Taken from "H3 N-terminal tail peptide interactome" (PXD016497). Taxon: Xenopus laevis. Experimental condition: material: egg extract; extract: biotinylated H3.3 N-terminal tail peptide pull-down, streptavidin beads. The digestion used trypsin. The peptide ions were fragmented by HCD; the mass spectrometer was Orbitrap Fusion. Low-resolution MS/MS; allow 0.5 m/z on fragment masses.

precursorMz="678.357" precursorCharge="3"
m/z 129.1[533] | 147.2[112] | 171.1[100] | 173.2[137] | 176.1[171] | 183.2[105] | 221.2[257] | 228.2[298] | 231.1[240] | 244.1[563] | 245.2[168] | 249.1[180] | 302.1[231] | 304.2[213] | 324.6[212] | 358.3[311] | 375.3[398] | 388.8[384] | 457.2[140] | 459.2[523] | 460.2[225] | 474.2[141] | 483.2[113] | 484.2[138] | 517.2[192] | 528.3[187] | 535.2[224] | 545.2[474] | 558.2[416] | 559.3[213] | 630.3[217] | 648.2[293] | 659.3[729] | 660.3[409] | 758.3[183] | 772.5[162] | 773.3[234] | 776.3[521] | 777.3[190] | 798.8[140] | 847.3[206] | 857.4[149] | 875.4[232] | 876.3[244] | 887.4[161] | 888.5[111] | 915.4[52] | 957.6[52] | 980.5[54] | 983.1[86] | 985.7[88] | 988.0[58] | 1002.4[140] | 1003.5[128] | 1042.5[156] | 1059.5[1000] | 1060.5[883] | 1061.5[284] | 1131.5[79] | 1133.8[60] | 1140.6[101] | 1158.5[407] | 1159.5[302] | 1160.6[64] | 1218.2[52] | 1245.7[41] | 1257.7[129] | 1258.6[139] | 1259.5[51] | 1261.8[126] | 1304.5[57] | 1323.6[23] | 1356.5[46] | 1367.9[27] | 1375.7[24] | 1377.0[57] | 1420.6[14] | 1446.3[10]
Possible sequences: unknown
Neutral mass: 2032.049 Da